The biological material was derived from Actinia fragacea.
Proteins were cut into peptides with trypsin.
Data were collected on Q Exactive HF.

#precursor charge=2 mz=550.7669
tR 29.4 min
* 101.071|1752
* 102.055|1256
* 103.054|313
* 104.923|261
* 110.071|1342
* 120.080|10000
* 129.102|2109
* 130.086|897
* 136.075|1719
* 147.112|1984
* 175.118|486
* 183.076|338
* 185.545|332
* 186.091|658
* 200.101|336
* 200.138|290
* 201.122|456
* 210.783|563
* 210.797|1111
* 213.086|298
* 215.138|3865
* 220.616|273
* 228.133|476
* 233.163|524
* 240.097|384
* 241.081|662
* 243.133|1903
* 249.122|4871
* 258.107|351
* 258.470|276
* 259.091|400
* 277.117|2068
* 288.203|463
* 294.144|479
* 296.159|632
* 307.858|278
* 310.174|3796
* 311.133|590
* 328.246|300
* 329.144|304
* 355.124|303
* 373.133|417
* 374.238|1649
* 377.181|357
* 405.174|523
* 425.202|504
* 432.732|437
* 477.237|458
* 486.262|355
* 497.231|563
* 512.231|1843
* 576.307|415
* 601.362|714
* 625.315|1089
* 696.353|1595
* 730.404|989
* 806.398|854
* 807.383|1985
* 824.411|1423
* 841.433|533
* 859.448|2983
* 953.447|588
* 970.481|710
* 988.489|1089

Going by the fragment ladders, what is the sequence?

Precursor at m/z 550.7669 and 2+, hence neutral mass 1099.519 Da.

y-ion series, C-terminus onward, starting at 19.018 (water plus a proton):
y1 147.112: +128.094 = K
y2 310.174: +163.062 = Y
y3 425.202: +115.028 = D
y4 512.231: +87.029 = S
y5 625.315: +113.084 = L/I
y6 696.353: +71.038 = A
y7 824.411: +128.058 = Q
y8 953.447: +129.036 = E
The whole peptide (MH+) lies 147.08 above the last y ion, matching F

b series, N-terminal end first, starting from the mass of a proton (1.007):
b2 277.117: +276.110 = maybe E + F; order not shown
b3 405.174: +128.057 = Q

Answer: the peptide is FEQALSDYK, with calculated mass 1099.519 Da. Caveat: nothing in these steps tells L from I.

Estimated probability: 99%
Marked peaks: y1 (147.112); y2 (310.174); y3 (425.202); y4 (512.231); y5 (625.315); y6 (696.353); y7 (824.411); y8 (953.447); b2 (277.117); b3 (405.174); y1-18 (129.102); y1-17 (130.086); y7-18 (806.398); y7-17 (807.383); a2 (249.122); a3 (377.181); internal QA (200.101); internal LS (201.122); internal EQ-18 (240.097); internal EQ (258.107); internal EQA-18 (311.133); internal EQA (329.144); imm(Q) (101.071); imm(E) (102.055); imm(F) (120.080); imm(Y) (136.075)
Likely also present: LEEENINLK (2+), giving b2 (243.133); y3 (374.238); y5 (601.362); y6 (730.404); y7 (859.448); y8 (988.489)